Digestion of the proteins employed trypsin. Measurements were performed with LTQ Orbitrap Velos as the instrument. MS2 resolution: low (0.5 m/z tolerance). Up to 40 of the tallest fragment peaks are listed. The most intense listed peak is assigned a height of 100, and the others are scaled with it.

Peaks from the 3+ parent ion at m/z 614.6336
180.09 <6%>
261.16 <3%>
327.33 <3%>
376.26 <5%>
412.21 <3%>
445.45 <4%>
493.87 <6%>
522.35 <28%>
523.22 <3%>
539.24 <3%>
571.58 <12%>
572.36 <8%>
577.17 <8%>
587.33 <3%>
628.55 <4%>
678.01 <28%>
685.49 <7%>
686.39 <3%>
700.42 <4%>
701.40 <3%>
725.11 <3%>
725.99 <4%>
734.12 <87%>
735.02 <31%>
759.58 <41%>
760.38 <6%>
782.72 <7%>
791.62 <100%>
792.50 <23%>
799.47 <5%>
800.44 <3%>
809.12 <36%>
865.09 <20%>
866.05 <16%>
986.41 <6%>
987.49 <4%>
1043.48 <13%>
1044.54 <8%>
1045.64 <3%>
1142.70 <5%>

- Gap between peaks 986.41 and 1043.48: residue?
  Between the peaks lies a gap of 57.07, matching glycine (G), for which the residue mass is 57.02.

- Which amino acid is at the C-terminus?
  Arginine, R.

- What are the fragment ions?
  986.41	y8
493.87	y8(2+)
1043.48	y9 +G
522.35	y9(2+)
1142.70	y10 +V
628.55	y11(2+) +I
685.49	y12(2+) +N
734.12	y13(2+) +P
791.62	y14(2+) +D
865.09	y15(2+) +M[+15.9949]
577.17	y15(3+)
261.16	b2 +IM[+15.9949]
376.26	b3 +D
587.33	b5 +PN
700.42	b6 +I
799.47	b7 +V
327.33	y3-H2O
571.58	y10(2+) or y15-NH3(3+)
800.44	b7+i
987.49	y8+i
1044.54	y9+i

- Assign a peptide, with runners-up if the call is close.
  IM[+15.9949]DPNIVGPEHYDVAR - 99%